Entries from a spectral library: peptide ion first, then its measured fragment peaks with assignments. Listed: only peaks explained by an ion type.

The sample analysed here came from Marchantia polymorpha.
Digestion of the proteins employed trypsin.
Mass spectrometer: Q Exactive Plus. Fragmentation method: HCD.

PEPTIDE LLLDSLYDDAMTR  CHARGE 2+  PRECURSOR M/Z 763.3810
104.053 ... 72 <M immonium>
136.075 ... 76 <Y immonium>
175.119 ... 145 <y1>
199.180 ... 999 <a2>
201.123 ... 112 <int SL>
227.175 ... 839 <b2>
229.117 ... 137 <int LD>
276.166 ... 51 <y2>
298.139 ... 91 <int LDS-H2O>
316.150 ... 182 <int LDS>
340.258 ... 48 <b3>
342.200 ... 67 <int LLD>
407.205 ... 44 <y3>
429.235 ... 112 <int LLDS>
455.285 ... 57 <b4>
478.243 ... 181 <y4>
514.321 ... 35 <a5>
524.306 ... 70 <b5-H2O>
542.317 ... 82 <b5>
593.270 ... 168 <y5>
708.295 ... 288 <y6>
871.357 ... 725 <y7>
984.441 ... 269 <y8>
1071.476 ... 426 <y9>
1186.501 ... 551 <y10>
1281.573 ... 43 <y11-H2O>
1299.582 ... 496 <y11>
Certainty: 0.99

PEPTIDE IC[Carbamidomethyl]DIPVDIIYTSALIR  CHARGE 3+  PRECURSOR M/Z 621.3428
136.075 ... 424 <Y immonium>
169.132 ... 26 <int PV-CO>
175.118 ... 177 <y1>
197.126 ... 40 <int PV>
199.180 ... 22 <int II-CO>
201.123 ... 28 <int DI-CO>
227.174 ... 32 <int II>
229.118 ... 50 <int DI>
237.121 ... 56 <int YT-CO>
249.158 ... 70 <int IY-CO>
265.116 ... 28 <int YT>
271.175 ... 31 <y2-NH3>
274.120 ... 83 <b2>
276.064 ... 34 <int C[Carbamidomethyl]D>
277.154 ... 31 <int IY>
288.201 ... 68 <y2>
312.154 ... 273 <int PVD>
342.201 ... 30 <int DII>
384.259 ... 23 <y3-NH3>
389.147 ... 384 <b3>
401.285 ... 52 <y3>
403.231 ... 33 <y7-H2O^2>
425.237 ... 130 <int DIPV>
472.322 ... 118 <y4>
474.234 ... 119 <a4>
502.231 ... 380 <b4>
538.322 ... 63 <int PVDII>
559.354 ... 338 <y5>
599.279 ... 72 <b5>
660.400 ... 627 <y6>
698.351 ... 53 <b6>
795.361 ... 27 <b7-H2O>
805.448 ... 95 <y7-H2O>
813.376 ... 476 <b7>
823.464 ... 999 <y7>
898.461 ... 47 <a8>
926.462 ... 192 <b8>
936.546 ... 207 <y8>
1164.652 ... 38 <y10>
Certainty: 0.99